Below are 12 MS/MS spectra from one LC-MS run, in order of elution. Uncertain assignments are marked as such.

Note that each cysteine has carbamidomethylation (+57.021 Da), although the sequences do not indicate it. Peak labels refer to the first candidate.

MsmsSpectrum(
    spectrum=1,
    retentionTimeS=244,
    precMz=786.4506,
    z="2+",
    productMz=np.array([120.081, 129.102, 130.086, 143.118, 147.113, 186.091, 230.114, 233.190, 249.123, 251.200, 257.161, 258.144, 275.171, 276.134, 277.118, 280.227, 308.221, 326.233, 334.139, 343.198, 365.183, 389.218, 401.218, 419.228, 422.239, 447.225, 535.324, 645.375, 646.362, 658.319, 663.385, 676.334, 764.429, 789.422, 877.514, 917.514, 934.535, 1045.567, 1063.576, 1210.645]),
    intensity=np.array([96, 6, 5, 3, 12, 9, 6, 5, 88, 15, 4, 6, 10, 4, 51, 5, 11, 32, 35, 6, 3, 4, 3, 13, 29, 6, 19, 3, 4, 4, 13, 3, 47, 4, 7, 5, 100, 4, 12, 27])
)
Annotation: 147.113 -> y1; 275.171 -> y2; 447.225 -> y4; 129.102 -> y1-H2O; 130.086 -> y1-NH3; 257.161 -> y2-H2O; 258.144 -> y2-NH3
Rank 1: KACGLQIKIIDGQK (prob. 60%); or none of these (prob. 40%)

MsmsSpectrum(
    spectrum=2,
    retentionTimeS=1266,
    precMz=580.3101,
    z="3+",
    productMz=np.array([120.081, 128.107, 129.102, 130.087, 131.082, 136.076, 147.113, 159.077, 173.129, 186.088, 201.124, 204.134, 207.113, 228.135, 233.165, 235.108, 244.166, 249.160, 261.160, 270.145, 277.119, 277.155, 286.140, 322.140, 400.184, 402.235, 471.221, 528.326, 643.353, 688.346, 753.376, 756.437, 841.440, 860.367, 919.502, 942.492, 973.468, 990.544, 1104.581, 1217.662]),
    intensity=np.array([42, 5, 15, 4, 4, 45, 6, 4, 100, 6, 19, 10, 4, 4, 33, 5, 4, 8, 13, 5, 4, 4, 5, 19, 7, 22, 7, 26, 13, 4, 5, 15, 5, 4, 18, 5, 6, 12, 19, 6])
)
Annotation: 147.113 -> y1; 244.166 -> y2; 528.326 -> y4; 643.353 -> y5; 756.437 -> y6; 919.502 -> y7; 990.544 -> y8; 1104.581 -> y9; 1217.662 -> y10; 201.124 -> b2; 129.102 -> y1-H2O; 130.087 -> y1-NH3; 270.145 -> b3-H2O; 173.129 -> a2; 131.082 -> int(SA-CO); 159.077 -> int(SA); 186.088 -> int(NA); 207.113 -> int(AY-CO); 228.135 -> int(LN); 235.108 -> int(AY); 249.160 -> int(YL-CO); 277.155 -> int(YL); 322.140 -> int(SAY); 136.076 -> immonium Y
Rank 1: SLSAYLNAYLDQRPK (prob. 99%)
Modifications: none
Chemical formula: C78H123N21O24
Error: +2.0 ppm
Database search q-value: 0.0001
From protein: Uncharacterized protein (F7218_07385, A0A7K1P208)
Protein's organism: Helicobacter pylori
Order not fixed by the main ion series: S1-L2, S3-Y5, Q12-R13

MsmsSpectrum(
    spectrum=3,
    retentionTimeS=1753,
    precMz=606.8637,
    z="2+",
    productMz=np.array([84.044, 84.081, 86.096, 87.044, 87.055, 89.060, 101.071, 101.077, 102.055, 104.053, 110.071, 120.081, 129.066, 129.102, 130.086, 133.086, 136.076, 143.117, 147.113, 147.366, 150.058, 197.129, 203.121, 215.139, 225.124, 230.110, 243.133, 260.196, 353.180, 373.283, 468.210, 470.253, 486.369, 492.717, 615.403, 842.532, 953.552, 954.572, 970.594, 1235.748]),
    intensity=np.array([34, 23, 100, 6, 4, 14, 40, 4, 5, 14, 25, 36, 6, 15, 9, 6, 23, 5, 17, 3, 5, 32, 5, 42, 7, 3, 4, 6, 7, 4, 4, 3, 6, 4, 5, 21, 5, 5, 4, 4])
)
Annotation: 147.113 -> y1; 260.196 -> y2; 373.283 -> y3; 486.369 -> y4; 615.403 -> y5; 842.532 -> y8; 970.594 -> y9; 243.133 -> b2; 129.102 -> y1-H2O; 130.086 -> y1-NH3; 953.552 -> y9-NH3; 225.124 -> b2-H2O; 353.180 -> b3-H2O; 468.210 -> b5-NH3; 102.055 -> a1; 215.139 -> a2; 84.044 -> immonium E-H2O; 84.081 -> immonium K-NH3; 86.096 -> immonium L/I; 101.071 -> immonium Q
Rank 1: EIQGGLELLLK (prob. 99%)
Modifications: none
Chemical formula: C55H97N13O17
Error: +0.3 ppm
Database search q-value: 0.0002
Order not fixed by the main ion series: E1-I2, G4-L6

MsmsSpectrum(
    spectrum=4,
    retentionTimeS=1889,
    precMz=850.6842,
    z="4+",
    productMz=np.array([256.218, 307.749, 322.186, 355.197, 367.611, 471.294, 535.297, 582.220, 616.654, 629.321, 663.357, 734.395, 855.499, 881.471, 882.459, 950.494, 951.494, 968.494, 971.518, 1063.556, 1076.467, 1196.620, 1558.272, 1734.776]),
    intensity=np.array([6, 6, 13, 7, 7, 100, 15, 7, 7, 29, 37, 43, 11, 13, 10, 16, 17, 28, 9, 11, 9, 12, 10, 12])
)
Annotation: 471.294 -> y4; 855.499 -> y7; 322.186 -> b3; 535.297 -> b5; 663.357 -> b6; 734.395 -> b7; 881.471 -> b8; 968.494 -> b9; 950.494 -> b9-H2O; 1063.556 -> b10-H2O; 951.494 -> b9-H2O isotope
Rank 1: AHLNVQAFSLNPSISASLCYQQDLRDPNLK (prob. 90%)
Modifications: only the fixed ones
Chemical formula: C148H235N43O47S
Error: +1.0 ppm
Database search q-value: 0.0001
Order not fixed by the main ion series: A1-L3, N4-V5, L10-D23, L24-D26, P27-K30

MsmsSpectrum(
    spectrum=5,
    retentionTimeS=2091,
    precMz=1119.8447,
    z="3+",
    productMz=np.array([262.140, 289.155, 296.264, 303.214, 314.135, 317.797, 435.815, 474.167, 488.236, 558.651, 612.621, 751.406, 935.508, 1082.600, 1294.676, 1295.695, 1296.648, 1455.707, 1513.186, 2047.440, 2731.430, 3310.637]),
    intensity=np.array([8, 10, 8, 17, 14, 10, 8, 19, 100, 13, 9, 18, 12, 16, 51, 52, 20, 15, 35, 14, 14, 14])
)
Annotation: 303.214 -> y2; 751.406 -> y6; 1082.600 -> y9; 1294.676 -> y11; 314.135 -> int(PES); 474.167 -> int(PESC)
Rank 1: VAYPESCIGCVQCELHCPDFAIYVADRK (prob. 60%); or none of these (prob. 40%)

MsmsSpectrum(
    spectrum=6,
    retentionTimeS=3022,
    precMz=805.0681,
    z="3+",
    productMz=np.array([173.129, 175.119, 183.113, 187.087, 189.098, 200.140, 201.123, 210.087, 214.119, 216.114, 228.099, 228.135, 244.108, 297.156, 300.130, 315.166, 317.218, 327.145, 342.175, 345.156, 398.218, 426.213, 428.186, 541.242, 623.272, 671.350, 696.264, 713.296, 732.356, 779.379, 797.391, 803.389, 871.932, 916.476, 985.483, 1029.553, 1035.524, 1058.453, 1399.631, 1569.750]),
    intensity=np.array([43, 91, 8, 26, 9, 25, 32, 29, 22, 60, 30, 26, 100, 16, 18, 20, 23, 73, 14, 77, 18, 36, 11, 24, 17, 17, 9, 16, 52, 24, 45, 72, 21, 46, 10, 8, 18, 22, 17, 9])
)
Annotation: 175.119 -> y1; 797.391 -> y6; 871.932 -> y16++; 985.483 -> y18++; 244.108 -> b2; 345.156 -> b3; 671.350 -> b6; 779.379 -> y6-H2O; 1058.453 -> y8-NH3; 1399.631 -> y12-NH3; 327.145 -> b3-H2O; 426.213 -> b4-H2O; 541.242 -> b5-NH3; 216.114 -> a2; 173.129 -> int(TV-CO); 183.113 -> int(TV-H2O); 200.140 -> int(NL-CO); 201.123 -> int(TV); 214.119 -> int(VN); 228.135 -> int(NL); 297.156 -> int(TVN-H2O); 315.166 -> int(TVN); 342.175 -> int(NLGG)
Rank 1: GWTVNLGGVLGGQVYDSTRYDR (prob. 90%)
Modifications: none
Chemical formula: C106H161N31O34
Error: +0.1 ppm
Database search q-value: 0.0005
Order not fixed by the main ion series: G1-W2, N5-L6, G7-D16, S17-D21

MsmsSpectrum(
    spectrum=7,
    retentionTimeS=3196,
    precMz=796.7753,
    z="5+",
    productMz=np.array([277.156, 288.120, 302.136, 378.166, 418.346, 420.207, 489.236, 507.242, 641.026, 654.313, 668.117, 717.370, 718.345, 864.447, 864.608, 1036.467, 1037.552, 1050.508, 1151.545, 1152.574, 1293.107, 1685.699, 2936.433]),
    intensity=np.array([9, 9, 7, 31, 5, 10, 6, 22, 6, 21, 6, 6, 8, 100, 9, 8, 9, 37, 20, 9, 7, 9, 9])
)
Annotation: 420.207 -> y4; 507.242 -> y5; 654.313 -> y6; 864.447 -> y8; 1050.508 -> y10; 1151.545 -> y11; 489.236 -> y5-H2O; 277.156 -> int(IY); 288.120 -> int(TGE); 378.166 -> int(YVD)
Rank 1: HTEKPFENEYYNKEEEGIYVDITTGEPLFSSADK (prob. 60%); or none of these (prob. 40%)

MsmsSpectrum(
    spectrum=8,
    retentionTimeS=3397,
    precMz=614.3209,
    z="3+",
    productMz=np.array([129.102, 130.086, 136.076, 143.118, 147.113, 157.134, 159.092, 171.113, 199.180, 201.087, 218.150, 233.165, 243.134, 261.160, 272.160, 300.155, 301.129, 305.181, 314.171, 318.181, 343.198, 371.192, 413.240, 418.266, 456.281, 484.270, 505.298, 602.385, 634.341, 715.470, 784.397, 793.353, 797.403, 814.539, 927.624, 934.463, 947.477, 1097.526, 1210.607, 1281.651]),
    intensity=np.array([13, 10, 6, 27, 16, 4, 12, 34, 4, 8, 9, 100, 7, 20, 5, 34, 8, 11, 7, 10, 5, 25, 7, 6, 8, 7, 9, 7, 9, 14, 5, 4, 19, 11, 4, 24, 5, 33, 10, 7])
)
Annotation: 147.113 -> y1; 218.150 -> y2; 305.181 -> y3; 418.266 -> y4; 505.298 -> y5; 634.341 -> y6; 797.403 -> y7; 934.463 -> y8; 1097.526 -> y9; 1210.607 -> y10; 1281.651 -> y11; 261.160 -> b2; 318.181 -> b3; 129.102 -> y1-H2O; 130.086 -> y1-NH3; 233.165 -> a2; 143.118 -> int(LG-CO); 171.113 -> int(LG); 201.087 -> int(EA); 243.134 -> int(LE); 272.160 -> int(LSA); 300.155 -> int(GLE); 301.129 -> int(YH); 314.171 -> int(LEA); 371.192 -> int(GLEA); 413.240 -> int(LGLE); 136.076 -> immonium Y
Rank 1: FLGLEAIYHYESLSAK (prob. 99%)
Modifications: none
Chemical formula: C87H129N19O25
Error: +0.1 ppm
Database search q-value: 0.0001
Order not fixed by the main ion series: F1-L2, L4-E5

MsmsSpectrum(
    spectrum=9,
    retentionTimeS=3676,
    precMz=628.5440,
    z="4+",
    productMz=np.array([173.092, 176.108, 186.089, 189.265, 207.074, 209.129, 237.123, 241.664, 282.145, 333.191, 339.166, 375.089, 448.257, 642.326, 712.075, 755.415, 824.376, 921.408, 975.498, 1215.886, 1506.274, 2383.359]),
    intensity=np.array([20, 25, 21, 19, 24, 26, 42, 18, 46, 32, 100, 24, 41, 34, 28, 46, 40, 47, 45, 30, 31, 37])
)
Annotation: 333.191 -> y2; 282.145 -> y4++; 824.376 -> y6; 921.408 -> y7; 173.092 -> b2
Rank 1: TALDTEGPCFINALSPCTTEWK (prob. 60%); or none of these (prob. 40%)

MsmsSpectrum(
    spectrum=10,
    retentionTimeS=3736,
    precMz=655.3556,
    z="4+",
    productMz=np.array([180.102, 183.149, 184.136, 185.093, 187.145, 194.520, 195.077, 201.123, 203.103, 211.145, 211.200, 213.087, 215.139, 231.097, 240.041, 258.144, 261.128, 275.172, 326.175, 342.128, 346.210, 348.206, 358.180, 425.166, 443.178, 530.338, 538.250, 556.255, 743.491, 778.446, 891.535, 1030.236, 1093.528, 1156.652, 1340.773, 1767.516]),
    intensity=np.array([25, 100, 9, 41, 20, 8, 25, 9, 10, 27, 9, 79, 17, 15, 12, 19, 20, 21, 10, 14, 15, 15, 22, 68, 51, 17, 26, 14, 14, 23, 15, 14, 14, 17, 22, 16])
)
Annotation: 275.172 -> y2; 346.210 -> y3; 530.338 -> y5; 778.446 -> y7; 891.535 -> y8; 1156.652 -> y10; 1340.773 -> y12; 231.097 -> b2; 258.144 -> y2-NH3; 213.087 -> b2-H2O; 342.128 -> b3-H2O; 443.178 -> b4-H2O; 556.255 -> b5-H2O; 203.103 -> a2; 348.206 -> int(PIH); 358.180 -> int(LM(ox)P)
Rank 1: ETETLM(ox)PLPIHLAHQLTFALAQK (prob. 90%)
Modifications: oxidation on M6
Chemical formula: C119H192N30O34S
Error: -0.2 ppm
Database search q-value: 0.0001
From protein: S-adenosylmethionine synthase (metK, P56460)
Protein's organism: Helicobacter pylori
Order not fixed by the main ion series: E1-T2, E3-H11, L12-A13, H14-Q15, T17-F18, A19-L20, Q22-K23

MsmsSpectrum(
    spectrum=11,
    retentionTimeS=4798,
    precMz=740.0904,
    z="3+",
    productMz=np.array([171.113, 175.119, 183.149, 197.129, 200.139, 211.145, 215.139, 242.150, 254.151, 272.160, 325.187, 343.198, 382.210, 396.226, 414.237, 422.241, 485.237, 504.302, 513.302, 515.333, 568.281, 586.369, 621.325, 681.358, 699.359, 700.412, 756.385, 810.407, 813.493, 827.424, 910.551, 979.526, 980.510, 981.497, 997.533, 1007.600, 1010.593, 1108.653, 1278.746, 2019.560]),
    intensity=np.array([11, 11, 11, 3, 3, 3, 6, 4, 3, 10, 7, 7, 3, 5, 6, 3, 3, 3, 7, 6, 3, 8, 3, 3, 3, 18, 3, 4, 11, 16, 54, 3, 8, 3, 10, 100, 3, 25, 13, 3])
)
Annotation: 175.119 -> y1; 515.333 -> y4; 586.369 -> y5; 700.412 -> y6; 813.493 -> y7; 910.551 -> y8; 1007.600 -> y9; 504.302 -> y9++; 1108.653 -> y10; 1278.746 -> y12; 242.150 -> b3; 343.198 -> b4; 414.237 -> b5; 513.302 -> b6; 756.385 -> b8; 827.424 -> b9; 997.533 -> b11; 325.187 -> b4-H2O; 396.226 -> b5-H2O; 810.407 -> b9-NH3; 979.526 -> b11-H2O; 980.510 -> b11-NH3; 171.113 -> int(GI); 183.149 -> int(PL-CO); 197.129 -> int(IT-H2O); 211.145 -> int(PL); 215.139 -> int(IT); 254.151 -> int(GIT-H2O); 272.160 -> int(GIT); 422.241 -> int(PPLN)
Rank 1: AGITAVENALGITPPLNAQLVR (prob. 99%)
Modifications: none
Chemical formula: C98H168N28O30
Error: +0.6 ppm
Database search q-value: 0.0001
Order not fixed by the main ion series: A1-I3, E7-N8, Q19-V21

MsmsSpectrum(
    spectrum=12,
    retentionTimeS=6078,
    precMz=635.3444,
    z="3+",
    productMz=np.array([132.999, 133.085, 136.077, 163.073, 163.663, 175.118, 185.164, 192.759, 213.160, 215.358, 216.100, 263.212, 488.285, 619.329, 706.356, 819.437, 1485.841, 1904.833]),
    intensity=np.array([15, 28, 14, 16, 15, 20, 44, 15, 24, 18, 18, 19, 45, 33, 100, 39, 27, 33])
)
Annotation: 175.118 -> y1; 488.285 -> y4; 619.329 -> y5; 706.356 -> y6; 819.437 -> y7; 213.160 -> b2; 185.164 -> a2; 216.100 -> int(SAG)
Rank 1: IVSAGELVSSAALSMALER (prob. 90%)
Modifications: none
Chemical formula: C81H142N22O28S
Error: +1.5 ppm
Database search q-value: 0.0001
From protein: Aspartokinase (HG562_06020, A0AAE7P4V8)
Protein's organism: Helicobacter pylori
Order not fixed by the main ion series: I1-V2, S3-A12, A16-E18

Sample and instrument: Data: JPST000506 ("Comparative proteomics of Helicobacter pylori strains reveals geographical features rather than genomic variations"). Experimental condition: organism: Helicobacter pylori. Proteins were digested with trypsin.